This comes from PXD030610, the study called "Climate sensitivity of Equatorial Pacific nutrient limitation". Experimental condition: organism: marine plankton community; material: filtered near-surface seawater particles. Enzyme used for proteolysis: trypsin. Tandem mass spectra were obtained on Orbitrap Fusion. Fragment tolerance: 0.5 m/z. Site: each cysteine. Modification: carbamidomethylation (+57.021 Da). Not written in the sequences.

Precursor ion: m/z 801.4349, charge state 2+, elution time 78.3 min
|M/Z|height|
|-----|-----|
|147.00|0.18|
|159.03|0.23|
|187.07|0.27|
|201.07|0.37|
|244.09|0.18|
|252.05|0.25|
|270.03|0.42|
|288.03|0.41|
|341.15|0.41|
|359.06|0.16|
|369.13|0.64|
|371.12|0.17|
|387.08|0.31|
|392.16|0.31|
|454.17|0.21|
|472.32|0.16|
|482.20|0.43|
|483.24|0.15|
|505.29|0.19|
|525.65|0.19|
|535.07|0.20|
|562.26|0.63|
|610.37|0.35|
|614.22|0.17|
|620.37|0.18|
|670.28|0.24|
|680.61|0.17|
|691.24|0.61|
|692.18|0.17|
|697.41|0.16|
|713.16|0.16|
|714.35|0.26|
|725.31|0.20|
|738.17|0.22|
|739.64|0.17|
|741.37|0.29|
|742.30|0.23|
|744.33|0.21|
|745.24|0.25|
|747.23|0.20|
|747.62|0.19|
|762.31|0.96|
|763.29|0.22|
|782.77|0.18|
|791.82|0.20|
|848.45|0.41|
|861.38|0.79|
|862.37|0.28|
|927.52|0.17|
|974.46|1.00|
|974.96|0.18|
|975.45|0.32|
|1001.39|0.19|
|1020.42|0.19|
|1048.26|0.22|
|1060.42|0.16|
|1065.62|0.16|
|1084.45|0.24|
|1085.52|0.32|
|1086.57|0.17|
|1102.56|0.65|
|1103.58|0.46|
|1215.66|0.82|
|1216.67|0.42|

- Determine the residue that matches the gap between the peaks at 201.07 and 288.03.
  The two peaks differ by 86.96; this matches serine (S), residue mass 87.03.

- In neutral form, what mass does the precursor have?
  Subtract 1.00728 from the m/z and multiply the result by 2: 1600.855 Da.

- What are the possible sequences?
    EASVLQLVAEGLMNK	99%

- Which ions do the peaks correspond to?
  y9 (974.46); y7 (762.31); y11 (1215.66); y8 (861.38); y10 (1102.56); b4-H2O (369.13); y5 (562.26); y6 (691.24); y10 isotope (1103.58); b5-H2O (482.20); y11 isotope (1216.67); b3-H2O (270.03); b3 (288.03); b2 (201.07); b6-H2O (610.37); b4 (387.08); y3 (392.16); b7 (741.37); y8 isotope (862.37); y7 isotope (763.29); y7-H2O (744.33); y4 (505.29); y2-NH3 (244.09); y1 (147.00); y6 isotope (692.18); a4 (359.06); a5 (472.32); b5-H2O isotope (483.24)